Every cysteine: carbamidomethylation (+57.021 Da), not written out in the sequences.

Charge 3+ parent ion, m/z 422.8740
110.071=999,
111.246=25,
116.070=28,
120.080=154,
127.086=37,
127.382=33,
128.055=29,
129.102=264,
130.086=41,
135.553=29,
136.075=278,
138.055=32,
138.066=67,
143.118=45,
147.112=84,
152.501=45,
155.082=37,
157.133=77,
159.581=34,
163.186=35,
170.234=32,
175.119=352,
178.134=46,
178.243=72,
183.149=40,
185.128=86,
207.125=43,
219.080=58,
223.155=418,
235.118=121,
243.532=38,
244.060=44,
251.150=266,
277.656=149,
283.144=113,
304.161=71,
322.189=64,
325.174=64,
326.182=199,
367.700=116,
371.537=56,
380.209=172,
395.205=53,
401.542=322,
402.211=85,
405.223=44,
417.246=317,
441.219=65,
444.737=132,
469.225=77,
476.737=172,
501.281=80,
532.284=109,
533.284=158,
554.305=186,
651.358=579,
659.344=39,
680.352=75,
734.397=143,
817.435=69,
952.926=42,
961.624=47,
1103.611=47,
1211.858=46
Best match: HLAM[+15.9949]M[+15.9949]PHLER 0.99
Modified residues: oxidation on M4 and oxidation on M5 | Matched intensity: 57% | Protein: Phosphoribosylformylglycinamidine synthase (purL, A0A2G8IAN7) | Location: 1203-1212 | Organism: Prevotella intermedia | Order not shown by the fragments: H1-L2
Fragment ions:
110.071=999 [Imm-H],
111.246=25 [unassigned],
116.070=28 [unassigned],
120.080=154 [unassigned],
127.086=37 [unassigned],
127.382=33 [unassigned],
128.055=29 [unassigned],
129.102=264 [unassigned],
130.086=41 [unassigned],
135.553=29 [unassigned],
136.075=278 [unassigned],
138.055=32 [unassigned],
138.066=67 [unassigned],
143.118=45 [unassigned],
147.112=84 [unassigned],
152.501=45 [unassigned],
155.082=37 [unassigned],
157.133=77 [internal-LA-CO],
159.581=34 [unassigned],
163.186=35 [unassigned],
170.234=32 [unassigned],
175.119=352 [y1],
178.134=46 [unassigned],
178.243=72 [unassigned],
183.149=40 [unassigned],
185.128=86 [internal-LA],
207.125=43 [unassigned],
219.080=58 [internal-AM[+15.9949]],
223.155=418 [a2],
235.118=121 [b4^2+],
243.532=38 [unassigned],
244.060=44 [unassigned],
251.150=266 [b2],
277.656=149 [y4^2+],
283.144=113 [unassigned],
304.161=71 [y2],
322.189=64 [b3],
325.174=64 [unassigned],
326.182=199 [y5^2+],
367.700=116 [unassigned],
371.537=56 [unassigned],
380.209=172 [unassigned],
395.205=53 [unassigned],
401.542=322 [parent-CH4SO^3+],
402.211=85 [unassigned],
405.223=44 [b4-CH4SO],
417.246=317 [y3],
441.219=65 [unassigned],
444.737=132 [unassigned],
469.225=77 [b4],
476.737=172 [unassigned],
501.281=80 [unassigned],
532.284=109 [unassigned],
533.284=158 [unassigned],
554.305=186 [y4],
651.358=579 [y5],
659.344=39 [unassigned],
680.352=75 [unassigned],
734.397=143 [y6-CH4SO],
817.435=69 [unassigned],
952.926=42 [unassigned],
961.624=47 [unassigned],
1103.611=47 [unassigned],
1211.858=46 [unassigned]

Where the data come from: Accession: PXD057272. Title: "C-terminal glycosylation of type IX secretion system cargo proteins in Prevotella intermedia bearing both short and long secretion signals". The sample under study is from Prevotella intermedia ATCC 25611 = DSM 20706. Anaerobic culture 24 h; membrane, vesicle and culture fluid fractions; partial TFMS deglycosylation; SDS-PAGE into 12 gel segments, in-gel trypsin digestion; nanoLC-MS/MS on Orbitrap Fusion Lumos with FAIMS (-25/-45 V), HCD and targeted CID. Experimental condition: strain: ATCC 25611; medium: brain-heart infusion and tryptic soy broth with hemin, vitamin K and cysteine; time: 24 h growth. Protease used: trypsin. The experiment used Orbitrap Fusion Lumos as its mass spectrometer.